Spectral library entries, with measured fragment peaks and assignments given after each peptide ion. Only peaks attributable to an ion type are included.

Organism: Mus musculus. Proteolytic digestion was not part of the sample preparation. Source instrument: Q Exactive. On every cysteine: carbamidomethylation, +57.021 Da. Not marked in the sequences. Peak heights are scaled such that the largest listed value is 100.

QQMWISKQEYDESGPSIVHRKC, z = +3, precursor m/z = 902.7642
159.091 (16) "imm(W)"
239.113 (12) "b2-H2O"
240.097 (16) "b2-NH3"
257.123 (21) "b2"
318.126 (8) "internal-MW"
371.137 (17) "b3-NH3"
388.164 (11) "b3"
463.243 (13) "y3"
557.216 (24) "b4-NH3"
600.302 (28) "y4"
670.303 (9) "b5-NH3"
699.369 (31) "y5"
812.453 (10) "y6"
996.539 (53) "y8"
1053.559 (41) "y9"
1140.590 (39) "y10"
1269.633 (36) "y11"
1384.661 (12) "y12"
1547.722 (21) "y13"
1676.760 (13) "y14"
1787.787 (18) "y15-NH3"
1932.914 (22) "y16"
2001.939 (9) "y17-H2O"
2019.946 (100) "y17"
2115.015 (8) "y18-H2O"
2133.028 (61) "y18"
2319.108 (62) "y19"
2450.149 (86) "y20"
2510.204 (26) "b21-H2O"
How sure: high